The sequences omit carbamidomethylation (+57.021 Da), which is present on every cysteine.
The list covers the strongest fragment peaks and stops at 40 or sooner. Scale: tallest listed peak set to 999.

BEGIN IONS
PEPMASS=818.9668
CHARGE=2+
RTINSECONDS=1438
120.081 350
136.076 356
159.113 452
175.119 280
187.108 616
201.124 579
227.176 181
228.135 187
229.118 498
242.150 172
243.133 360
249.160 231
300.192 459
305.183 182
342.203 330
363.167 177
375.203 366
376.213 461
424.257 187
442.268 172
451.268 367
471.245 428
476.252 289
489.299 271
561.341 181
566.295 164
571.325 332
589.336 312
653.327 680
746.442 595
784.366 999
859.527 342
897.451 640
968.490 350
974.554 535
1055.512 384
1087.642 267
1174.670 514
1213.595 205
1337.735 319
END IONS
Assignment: SVIYSLDIGSLLAGTK (90%)
Mods: none | Theoretical neutral mass: 1635.9083 Da | Precursor mass error: +6.5 ppm | Intensity explained: 34% | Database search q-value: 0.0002 | Source protein: ATP-dependent Clp protease, ATP-binding subunit ClpA (VC_1144, Q9KSW2)
Peak identities: 136.076 imm. Y, 159.113 a2, 187.108 b2, 242.150 int LAG, 300.192 b3, 305.183 y3, 489.299 y5, 746.442 y8, 859.527 y9, 974.554 y10, 1087.642 y11, 1174.670 y12, 1337.735 y13
Probably mixed in: DILELAGETGDEGTSALMSDYIR (3+, m/z 819.39): 175.119 y1, 229.118 b2, 342.203 b3, 451.268 y3, 471.245 b4, 566.295 y4, 653.327 y5, 784.366 y6, 897.451 y7, 968.490 y8, 1213.595 y11

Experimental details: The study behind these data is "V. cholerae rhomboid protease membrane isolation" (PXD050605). The sample was taken from Vibrio cholerae O1 biovar El Tor str. N16961. The proteins were cleaved with trypsin. Instrument of acquisition: Orbitrap Fusion Lumos.